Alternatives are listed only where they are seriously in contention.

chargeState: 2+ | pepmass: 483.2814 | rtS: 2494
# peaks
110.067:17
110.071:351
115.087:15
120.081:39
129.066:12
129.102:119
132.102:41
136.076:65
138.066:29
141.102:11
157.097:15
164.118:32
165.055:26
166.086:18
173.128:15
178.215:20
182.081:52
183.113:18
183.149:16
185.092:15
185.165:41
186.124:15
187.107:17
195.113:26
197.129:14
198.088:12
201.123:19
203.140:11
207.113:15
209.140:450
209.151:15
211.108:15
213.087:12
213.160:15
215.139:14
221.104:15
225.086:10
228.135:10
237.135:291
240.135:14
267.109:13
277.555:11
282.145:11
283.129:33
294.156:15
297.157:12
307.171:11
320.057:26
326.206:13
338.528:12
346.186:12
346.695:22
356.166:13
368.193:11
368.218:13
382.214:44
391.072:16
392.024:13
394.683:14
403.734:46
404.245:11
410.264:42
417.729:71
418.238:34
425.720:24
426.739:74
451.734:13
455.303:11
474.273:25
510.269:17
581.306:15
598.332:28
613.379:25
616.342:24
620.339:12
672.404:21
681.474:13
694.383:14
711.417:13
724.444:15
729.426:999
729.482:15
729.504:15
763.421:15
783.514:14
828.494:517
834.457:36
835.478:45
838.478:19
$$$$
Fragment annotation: 110.07 Imm-H, 129.10 int VG-CO, 132.10 y1+, 157.10 int VG, 203.14 y2+, 209.14 a2+, 237.14 b2+, 294.16 b3+, 346.70 b6++, 382.21 b7++, 417.73 b8++, 474.27 precursor-H2O++, 672.40 y6+, 711.42 y7-H2O+, 729.43 y7+, 763.42 b7+, 828.49 y8+, 834.46 b8+
Potential peptides:
1) HVGLREAAL - secure
Mods: none | Formula: C42H72N14O12 | Intensity explained: 68% | From protein: Protein Atg16l2 (ATG16L2, Q8NAA4) | Residues: 173-181

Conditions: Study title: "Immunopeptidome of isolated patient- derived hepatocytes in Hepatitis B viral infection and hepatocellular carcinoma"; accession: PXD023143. Material from Homo sapiens was analysed. Recorded for this sample: extract: HLA-I bound peptides (immunoprecipitation). Note that the peptides were measured with no protease digestion. Acquisition: HCD on Orbitrap Fusion Lumos.